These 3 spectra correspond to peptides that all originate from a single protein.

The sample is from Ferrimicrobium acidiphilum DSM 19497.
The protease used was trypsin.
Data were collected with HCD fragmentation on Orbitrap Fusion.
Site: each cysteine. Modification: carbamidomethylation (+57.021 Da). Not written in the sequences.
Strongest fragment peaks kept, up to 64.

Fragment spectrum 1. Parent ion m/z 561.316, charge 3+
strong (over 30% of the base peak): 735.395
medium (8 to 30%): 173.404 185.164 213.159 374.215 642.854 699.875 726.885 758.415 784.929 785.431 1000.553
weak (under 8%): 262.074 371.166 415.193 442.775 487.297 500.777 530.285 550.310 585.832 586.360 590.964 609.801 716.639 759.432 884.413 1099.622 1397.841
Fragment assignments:
m/z 185.164: a2
m/z 213.159: b2
m/z 371.166: internal ANNA
m/z 374.215: y4
m/z 415.193: internal NKGD
m/z 487.297: y5
m/z 500.777: y10++
m/z 550.310: y11++
m/z 585.832: y12++
m/z 642.854: y13++
m/z 699.875: y14++
m/z 726.885: y15-NH3++
m/z 735.395: y15++
m/z 758.415: y8
m/z 784.929: y16++
m/z 785.431: y16++ isotope
m/z 1000.553: y10
m/z 1099.622: y11
Ranking:
1. LVANNAVNKGDVLGAAR (confidence 0.99)

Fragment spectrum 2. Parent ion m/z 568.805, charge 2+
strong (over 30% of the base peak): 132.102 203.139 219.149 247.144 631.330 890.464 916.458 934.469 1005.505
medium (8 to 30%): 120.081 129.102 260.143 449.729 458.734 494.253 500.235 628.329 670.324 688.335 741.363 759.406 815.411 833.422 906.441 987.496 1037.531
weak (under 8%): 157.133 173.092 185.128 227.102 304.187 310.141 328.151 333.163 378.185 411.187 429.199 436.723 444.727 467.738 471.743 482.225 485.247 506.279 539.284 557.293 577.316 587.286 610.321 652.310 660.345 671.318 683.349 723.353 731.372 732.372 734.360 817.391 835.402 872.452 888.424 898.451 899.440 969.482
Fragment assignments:
m/z 120.081: Imm-F
m/z 132.102: y1
m/z 173.092: internal TA
m/z 185.128: y2-H2O
m/z 203.139: y2
m/z 219.149: a2
m/z 227.102: internal PE
m/z 247.144: b2
m/z 260.143: internal MK
m/z 304.187: y3
m/z 310.141: internal PET-H2O
m/z 328.151: internal PET
m/z 378.185: b3
m/z 429.199: internal PETT
m/z 458.734: b8-H2O++
m/z 467.738: b8++
m/z 494.253: b9-H2O++
m/z 500.235: internal PETTA
m/z 506.279: b4
m/z 631.330: y6
m/z 732.372: b6
m/z 815.411: b7-H2O
m/z 833.422: b7
m/z 872.452: y8-H2O
m/z 890.464: y8
m/z 916.458: b8-H2O
m/z 934.469: b8
m/z 987.496: b9-H2O
m/z 1005.505: b9
m/z 1037.531: y9
Ranking:
1. VFMKPETTAL (confidence 0.99)

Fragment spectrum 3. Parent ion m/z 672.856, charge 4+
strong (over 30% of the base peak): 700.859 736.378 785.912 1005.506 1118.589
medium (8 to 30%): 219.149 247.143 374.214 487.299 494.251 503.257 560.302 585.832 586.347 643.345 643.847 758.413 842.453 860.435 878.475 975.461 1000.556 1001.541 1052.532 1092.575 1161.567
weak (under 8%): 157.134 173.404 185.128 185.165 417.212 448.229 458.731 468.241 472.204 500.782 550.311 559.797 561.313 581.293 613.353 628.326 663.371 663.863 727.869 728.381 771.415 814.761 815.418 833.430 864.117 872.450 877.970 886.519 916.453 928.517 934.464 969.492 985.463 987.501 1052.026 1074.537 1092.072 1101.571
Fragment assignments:
m/z 157.134: internal AL-CO
m/z 185.128: internal AL
m/z 219.149: a2
m/z 247.143: b2
m/z 374.214: y4
m/z 417.212: b7++
m/z 458.731: b8-H2O++
m/z 487.299: y5
m/z 494.251: b9-H2O++
m/z 500.782: y10++
m/z 503.257: b9++
m/z 550.311: y11++
m/z 559.797: b10++
m/z 560.302: b10++ isotope
m/z 585.832: y12++
m/z 643.345: y13++
m/z 643.847: y13++ isotope
m/z 700.859: y14++
m/z 727.869: y15-NH3++
m/z 728.381: y22+++
m/z 736.378: y15++
m/z 758.413: y8
m/z 785.912: y16++
m/z 814.761: y24+++
m/z 815.418: b7-H2O
m/z 833.430: b7
m/z 842.453: y17++
m/z 877.970: y18++
m/z 878.475: y18++ isotope
m/z 886.519: y9
m/z 916.453: b8-H2O
m/z 934.464: b8
m/z 987.501: b9-H2O
m/z 1000.556: y10
m/z 1005.506: b9
m/z 1052.026: b20++
m/z 1052.532: b20++ isotope
m/z 1092.072: y22++
m/z 1092.575: y22++ isotope
m/z 1101.571: b21++
m/z 1118.589: b10
Ranking:
1. VFMKPETTALVAN[Deamidated]N[Deamidated]AVNKGDVLGAAR (confidence 0.99)

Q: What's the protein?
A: Cyclic pyranopterin monophosphate synthase (moaC, A0A0D8FXC7).

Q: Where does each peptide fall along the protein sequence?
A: VFMKPETTAL (36-45), VFMKPETTALVANNAVNKGDVLGAAR (36-61), LVANNAVNKGDVLGAAR (45-61).

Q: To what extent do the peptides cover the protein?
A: Together they cover 26 out of 161 residues (16%).